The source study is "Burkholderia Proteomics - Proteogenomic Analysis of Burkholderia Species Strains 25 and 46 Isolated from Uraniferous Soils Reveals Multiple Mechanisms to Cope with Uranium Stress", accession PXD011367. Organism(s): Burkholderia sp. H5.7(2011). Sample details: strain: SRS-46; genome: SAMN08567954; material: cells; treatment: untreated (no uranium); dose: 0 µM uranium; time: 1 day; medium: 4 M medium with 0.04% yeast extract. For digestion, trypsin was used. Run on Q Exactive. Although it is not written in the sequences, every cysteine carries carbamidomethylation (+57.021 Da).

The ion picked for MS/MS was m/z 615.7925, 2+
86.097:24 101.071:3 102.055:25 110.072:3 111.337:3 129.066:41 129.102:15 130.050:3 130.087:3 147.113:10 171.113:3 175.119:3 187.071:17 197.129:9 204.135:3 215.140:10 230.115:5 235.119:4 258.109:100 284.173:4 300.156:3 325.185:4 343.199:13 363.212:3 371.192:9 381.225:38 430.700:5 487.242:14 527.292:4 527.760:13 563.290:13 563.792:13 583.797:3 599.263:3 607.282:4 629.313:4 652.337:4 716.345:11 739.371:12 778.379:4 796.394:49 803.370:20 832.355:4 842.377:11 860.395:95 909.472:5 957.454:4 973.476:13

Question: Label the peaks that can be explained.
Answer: {"L/I immonium": 86.097, "a2": 101.071, "E immonium": 102.055, "H immonium": 110.072, "b2": 129.066, "y1-H2O": 129.102, "y1-NH3": 130.087, "y1": 147.113, "internal-IG": 171.113, "internal-GE": 187.071, "a3": 230.115, "internal-PH": 235.119, "b3": 258.109, "y2": 284.173, "internal-GEI": 300.156, "a4": 343.199, "y3-H2O": 363.212, "b4": 371.192, "y3": 381.225, "y8++": 430.700, "y9++": 487.242, "precursor-CH4SO++": 583.797, "precursor-NH3++": 607.282, "y5": 629.313, "y6": 716.345, "y7-CH4SO": 739.371, "y8-CH4SO": 796.394, "y7": 803.370, "b9-H2O": 832.355, "y8-H2O": 842.377, "y8": 860.395, "y9": 973.476}

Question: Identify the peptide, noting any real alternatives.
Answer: AGEIGSSTM(ox)PHK (prob. 0.99)

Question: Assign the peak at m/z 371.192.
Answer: The peak at m/z 371.192 is the ion b4, which here means the first 4 residues (AGEI), charge 1+.

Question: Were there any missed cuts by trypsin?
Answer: It has none.